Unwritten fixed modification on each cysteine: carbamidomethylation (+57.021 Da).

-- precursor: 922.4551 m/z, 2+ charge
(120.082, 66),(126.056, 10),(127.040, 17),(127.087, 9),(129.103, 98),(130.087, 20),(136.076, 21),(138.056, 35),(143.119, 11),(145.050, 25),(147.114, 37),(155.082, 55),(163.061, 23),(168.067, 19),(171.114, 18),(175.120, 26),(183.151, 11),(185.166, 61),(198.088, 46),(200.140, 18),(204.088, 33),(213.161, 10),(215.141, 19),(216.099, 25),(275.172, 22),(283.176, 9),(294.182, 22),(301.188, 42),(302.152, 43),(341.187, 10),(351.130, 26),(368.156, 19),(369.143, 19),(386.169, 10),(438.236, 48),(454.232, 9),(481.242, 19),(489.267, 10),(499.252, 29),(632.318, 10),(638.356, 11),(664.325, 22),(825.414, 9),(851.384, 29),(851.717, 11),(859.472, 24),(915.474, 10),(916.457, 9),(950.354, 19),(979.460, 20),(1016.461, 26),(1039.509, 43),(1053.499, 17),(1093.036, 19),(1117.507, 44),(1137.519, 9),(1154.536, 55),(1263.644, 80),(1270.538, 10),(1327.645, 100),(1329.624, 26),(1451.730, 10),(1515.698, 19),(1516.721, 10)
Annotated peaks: 147.11 y1, 294.18 y2, 1016.46 y8, 1117.51 y9, 1327.65 y11, 664.33 y11 2+, 216.10 b3, 129.10 y1-H2O, 130.09 y1-NH3, 1263.64 y11-CH4SO, 1451.73 y13-CH4SO, 198.09 b3-H2O, 499.25 b6-H2O, 120.08 imm F
Match: GTGLSTPLTCSSM[Oxidation]LQFK, 90%
Mods: oxidation on M13
Molecular formula: C78H130N20O27S2
Mass error: +5.5 ppm
Matched intensity: 37%
Precursor neutral mass: 1842.896 Da

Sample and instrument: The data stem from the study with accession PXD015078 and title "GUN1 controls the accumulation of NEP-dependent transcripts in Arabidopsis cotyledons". The sample originates from Arabidopsis thaliana. The sample: strain: Col-0; genotype: wild type; material: seedlings (cotyledons); treatment: lincomycin; time: 6 days after sowing; extract: soluble protein fraction. Peptides were generated by digestion with trypsin. MS instrument: Q Exactive.